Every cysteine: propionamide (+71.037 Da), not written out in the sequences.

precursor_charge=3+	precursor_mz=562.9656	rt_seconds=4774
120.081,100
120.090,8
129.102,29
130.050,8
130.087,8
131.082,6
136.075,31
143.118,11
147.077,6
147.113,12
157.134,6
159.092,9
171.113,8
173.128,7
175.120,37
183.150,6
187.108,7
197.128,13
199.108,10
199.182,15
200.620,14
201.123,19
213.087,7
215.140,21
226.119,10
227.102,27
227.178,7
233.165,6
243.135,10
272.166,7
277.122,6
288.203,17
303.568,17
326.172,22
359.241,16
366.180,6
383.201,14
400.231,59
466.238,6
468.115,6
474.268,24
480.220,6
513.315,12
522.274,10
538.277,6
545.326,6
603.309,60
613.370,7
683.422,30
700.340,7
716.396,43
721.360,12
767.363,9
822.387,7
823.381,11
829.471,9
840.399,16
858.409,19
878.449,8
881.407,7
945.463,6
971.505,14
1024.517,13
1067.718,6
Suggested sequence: QLHSSFSALLEDALR (very high)
Modifications: none | Molecular formula: C74H119N21O24 | Calculated mass: 1685.8737 Da | Precursor mass error: +0.8 ppm | Intensity explained: 37% | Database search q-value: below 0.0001 | Protein: Multimerin-2 (MMRN2, E1BJW3) | Position in protein: 588-602 | Order not fixed by the main ion series: Q1-S4, S5-F6, S7-A8
Interpreted peaks:
* 120.081 = Imm-F
* 603.309 = y5
* 716.396 = y6
* 175.120 = y1
* 474.268 = y4
* 858.409 = b8
* 288.203 = y2
* 840.399 = b8-H2O
* 359.241 = y3
* 971.505 = b9
* 829.471 = y7
* 700.340 = b6
* 466.238 = b4
Likely also present: IAHAEAQVGFPEVTLGILPGAR (4+), giving y4 400.231, y5 513.315, y7 683.422, b7 721.360, b10 1024.517

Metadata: Species sampled: Bos taurus. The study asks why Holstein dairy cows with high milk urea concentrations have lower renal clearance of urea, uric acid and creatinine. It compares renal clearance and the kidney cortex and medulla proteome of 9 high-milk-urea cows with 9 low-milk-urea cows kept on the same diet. Recorded for this sample: strain: German Holstein; material: kidney cortex and medulla; medium: total mixed ration, 15% crude protein. Enzymatic digestion was performed using trypsin. Data acquired on Q Exactive HF.